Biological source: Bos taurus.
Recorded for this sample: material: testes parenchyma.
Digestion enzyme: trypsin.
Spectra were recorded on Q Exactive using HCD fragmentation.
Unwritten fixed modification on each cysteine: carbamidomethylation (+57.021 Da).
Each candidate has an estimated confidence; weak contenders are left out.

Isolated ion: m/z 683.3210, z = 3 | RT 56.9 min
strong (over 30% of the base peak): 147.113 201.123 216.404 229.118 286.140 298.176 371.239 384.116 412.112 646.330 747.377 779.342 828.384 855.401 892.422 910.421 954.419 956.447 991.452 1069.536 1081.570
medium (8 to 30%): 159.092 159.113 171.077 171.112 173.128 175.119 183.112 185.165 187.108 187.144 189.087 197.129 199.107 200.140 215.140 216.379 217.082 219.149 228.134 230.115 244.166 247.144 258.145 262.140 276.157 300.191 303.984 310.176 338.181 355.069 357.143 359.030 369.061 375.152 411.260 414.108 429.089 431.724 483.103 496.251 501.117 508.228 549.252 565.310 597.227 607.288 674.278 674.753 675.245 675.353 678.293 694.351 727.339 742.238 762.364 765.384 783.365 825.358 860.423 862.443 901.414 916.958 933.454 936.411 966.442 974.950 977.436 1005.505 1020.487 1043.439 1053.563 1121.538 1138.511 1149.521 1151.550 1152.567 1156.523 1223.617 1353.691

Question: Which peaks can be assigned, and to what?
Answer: 147.113 (y1), 276.157 (y2), 549.252 (y5), 678.293 (y6), 779.342 (y7), 892.422 (y8), 1005.505 (y9), 1223.617 (y11), 910.421 (y17(2+)), 607.288 (y17(3+)), 974.950 (y18(2+)), 229.118 (b2), 286.140 (b3), 1043.439 (b10), 1156.523 (b11), 901.414 (y17-H2O(2+)), 1138.511 (b11-H2O), 201.123 (a2), 258.145 (a3), 375.152 (int TEGS)

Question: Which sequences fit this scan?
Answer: VEGTDGHEAFLLTEGSEEK
Assignment confidence: very high
Alternative assignments: nothing close